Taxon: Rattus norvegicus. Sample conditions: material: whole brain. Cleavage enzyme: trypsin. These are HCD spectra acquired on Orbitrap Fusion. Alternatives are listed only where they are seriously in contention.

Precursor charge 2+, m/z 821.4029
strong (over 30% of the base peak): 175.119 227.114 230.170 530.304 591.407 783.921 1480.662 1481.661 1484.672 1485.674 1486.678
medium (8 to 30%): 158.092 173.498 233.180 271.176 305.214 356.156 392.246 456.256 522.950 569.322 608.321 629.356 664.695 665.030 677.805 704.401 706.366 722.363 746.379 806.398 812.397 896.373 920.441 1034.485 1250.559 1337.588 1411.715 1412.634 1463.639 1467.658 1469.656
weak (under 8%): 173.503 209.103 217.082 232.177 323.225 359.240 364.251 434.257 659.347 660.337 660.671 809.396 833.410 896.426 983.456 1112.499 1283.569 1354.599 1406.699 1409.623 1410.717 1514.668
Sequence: (+304.21)-SSENSSSEGNALR [0.99]
Modified residues: a TMTpro tag on the N-terminus
Calculated monoisotopic mass: 1640.7926 Da
From protein: Guanine nucleotide exchange factor DBS (Mcf2l, Q63406)
Protein positions: 588-600
Measured neutral mass: 1640.791 Da
Order taken from the database: S2-E3, G9-N10
Peak identities: 530.304 = y5 | 175.119 = y1 | 392.246 = b1 | 1034.485 = y10 | 305.214 = intact tag | 1250.559 = y12 | 608.321 = b3 | 920.441 = y9 | 722.363 = b4 | 812.397 = precursor-H2O++ | 158.092 = y1-NH3 | 746.379 = y7 | 1337.588 = b11-NH3 | 456.256 = y4-NH3 | 271.176 = y2-NH3 | 1283.569 = b10 | 364.251 = a1 | 1112.499 = b8 | 896.426 = b6 | 833.410 = y8 | 809.396 = b5 | 1354.599 = b11 | 659.347 = y6 | 983.456 = b7 | 359.240 = y3